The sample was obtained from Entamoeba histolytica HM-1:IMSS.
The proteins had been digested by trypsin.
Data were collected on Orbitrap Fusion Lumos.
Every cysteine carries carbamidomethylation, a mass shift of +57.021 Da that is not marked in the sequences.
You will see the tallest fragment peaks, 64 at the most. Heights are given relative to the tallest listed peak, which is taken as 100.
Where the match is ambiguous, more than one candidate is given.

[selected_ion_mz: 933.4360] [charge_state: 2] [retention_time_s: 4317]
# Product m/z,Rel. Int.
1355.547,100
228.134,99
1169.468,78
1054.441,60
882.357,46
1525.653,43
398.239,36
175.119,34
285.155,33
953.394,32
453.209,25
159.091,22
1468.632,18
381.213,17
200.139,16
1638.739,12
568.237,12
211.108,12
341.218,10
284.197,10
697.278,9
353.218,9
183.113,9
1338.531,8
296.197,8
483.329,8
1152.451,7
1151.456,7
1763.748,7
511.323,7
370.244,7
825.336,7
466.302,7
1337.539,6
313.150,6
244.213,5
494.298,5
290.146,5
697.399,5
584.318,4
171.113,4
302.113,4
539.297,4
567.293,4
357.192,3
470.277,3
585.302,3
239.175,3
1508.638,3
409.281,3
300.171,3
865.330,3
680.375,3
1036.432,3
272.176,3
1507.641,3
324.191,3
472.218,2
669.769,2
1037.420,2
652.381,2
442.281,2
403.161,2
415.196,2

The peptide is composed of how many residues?
Peptide length = 16 residues.

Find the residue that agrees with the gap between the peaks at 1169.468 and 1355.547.
The gap is 186.079, which matches tryptophan (W), residue mass 186.079.

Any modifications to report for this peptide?
Negative.

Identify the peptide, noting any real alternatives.
INLGLWDTAGQEDYDR, probability 99%

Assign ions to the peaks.
y1 +R at 175.119 | y2 +D at 290.146 | y3 +Y at 453.209 | y4 +D at 568.237 | y5 +E at 697.278 | y6 +Q at 825.336 | y7 +G at 882.357 | y8 +A at 953.394 | y9 +T at 1054.441 | y10 +D at 1169.468 | y11 +W at 1355.547 | y12 +L at 1468.632 | y13 +G at 1525.653 | y14 +L at 1638.739 | b2 +IN at 228.134 | b3 +L at 341.218 | b4 +G at 398.239 | b5 +L at 511.323 | b6 +W at 697.399 | y7-NH3 at 865.330 | y9-H2O at 1036.432 | y9-NH3 at 1037.420 | y10-H2O at 1151.456 | y10-NH3 at 1152.451 | y11-H2O at 1337.539 | y11-NH3 at 1338.531 | y11-NH3^2 at 669.769 | y13-H2O at 1507.641 | y13-NH3 at 1508.638 | b2-NH3 at 211.108 | b3-NH3 at 324.191 | b4-NH3 at 381.213 | b5-NH3 at 494.298 | b6-NH3 at 680.375 | a2 at 200.139 | a4 at 370.244 | a5 at 483.329 | internal LG at 171.113 | internal LW-CO at 272.176 | internal LGL at 284.197 | internal NLG at 285.155 | internal LW at 300.171 | internal WD at 302.113 | internal GLW at 357.192 | internal WDT at 403.161 | internal LWD at 415.196 | internal LGLW at 470.277 | internal GLWD at 472.218 | Imm-W at 159.091

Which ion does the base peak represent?
The ion at m/z 1355.547 is y11, corresponding to the last 11 residues (WDTAGQEDYDR), charge 1+.

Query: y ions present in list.
y1, y2, y3, y4, y5, y6, y7, y8, y9, y10, y11, y12, y13 and y14.

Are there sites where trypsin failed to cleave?
None were missed.